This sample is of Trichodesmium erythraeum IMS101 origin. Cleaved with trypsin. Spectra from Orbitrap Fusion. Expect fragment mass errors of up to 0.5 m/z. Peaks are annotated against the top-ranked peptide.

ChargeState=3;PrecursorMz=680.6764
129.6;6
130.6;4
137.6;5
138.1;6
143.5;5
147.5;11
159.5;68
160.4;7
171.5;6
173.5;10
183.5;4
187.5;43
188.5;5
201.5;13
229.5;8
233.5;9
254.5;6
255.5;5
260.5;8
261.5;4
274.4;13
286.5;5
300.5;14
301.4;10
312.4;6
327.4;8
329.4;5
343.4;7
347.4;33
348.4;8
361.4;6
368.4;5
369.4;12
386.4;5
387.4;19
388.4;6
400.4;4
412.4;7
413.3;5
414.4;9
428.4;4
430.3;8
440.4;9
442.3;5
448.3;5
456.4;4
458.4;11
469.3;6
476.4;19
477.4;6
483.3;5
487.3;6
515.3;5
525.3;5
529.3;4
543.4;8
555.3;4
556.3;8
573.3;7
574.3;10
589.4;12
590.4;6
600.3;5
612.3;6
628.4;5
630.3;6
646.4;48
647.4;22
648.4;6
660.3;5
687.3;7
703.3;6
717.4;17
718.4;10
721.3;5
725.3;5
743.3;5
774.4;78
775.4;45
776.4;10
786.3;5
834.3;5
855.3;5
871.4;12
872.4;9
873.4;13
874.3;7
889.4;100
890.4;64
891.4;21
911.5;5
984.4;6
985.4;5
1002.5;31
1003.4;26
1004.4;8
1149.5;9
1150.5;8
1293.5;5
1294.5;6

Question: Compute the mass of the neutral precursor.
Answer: First m/z − 1.00728, then × 3: 2039.007 Da.

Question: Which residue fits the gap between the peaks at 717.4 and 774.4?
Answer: The separation is 57.0, consistent with glycine (G) at residue mass 57.0.

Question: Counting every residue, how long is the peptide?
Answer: It has 21 residues.

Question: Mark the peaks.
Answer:
| m/z | ion |
|---|---|
| 347.4 | y(3) +SLK |
| 476.4 | y(4) +E |
| 589.4 | y(5) +L |
| 646.4 | y(6) +G |
| 717.4 | y(7) +A |
| 774.4 | y(8) +G |
| 889.4 | y(9) +D |
| 1002.5 | y(10) +I |
| 1149.5 | y(11) +F |
| 187.5 | b(2) +SV |
| 300.5 | b(3) +I |
| 387.4 | b(4) +S |
| 458.4 | b(5) +A |
| 573.3 | b(6) +D |
| 660.3 | b(7) +S |
| 329.4 | y(3)-H2O |
| 369.4 | b(4)-H2O |
| 440.4 | b(5)-H2O |
| 555.3 | b(6)-H2O |
| 873.4 | b(10)-H2O |
| 430.3 | a(5) |
| 871.4 | y(18)²⁺ or y(9)-H2O |
| 388.4 | b(4) iso1 |
| 477.4 | y(4) iso1 |
| 590.4 | y(5) iso1 |
| 718.4 | y(7) iso1 |
| 775.4 | y(8) iso1 |
| 874.3 | b(10)-H2O iso1 |
| 890.4 | y(9) iso1 |

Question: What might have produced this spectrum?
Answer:
* SVISADSSGSFIDGAGLESLK	very high, 99%

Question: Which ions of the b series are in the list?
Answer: b2, b3, b4, b5, b6 and b7.

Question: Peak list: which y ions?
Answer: y3, y4, y5, y6, y7, y8, y9, y10 and y11.

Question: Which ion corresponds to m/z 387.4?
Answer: The peak at m/z 387.4 is b(4): the first 4 residues (SVIS), charge 1+.

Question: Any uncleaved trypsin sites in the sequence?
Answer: Missed cleavages: none.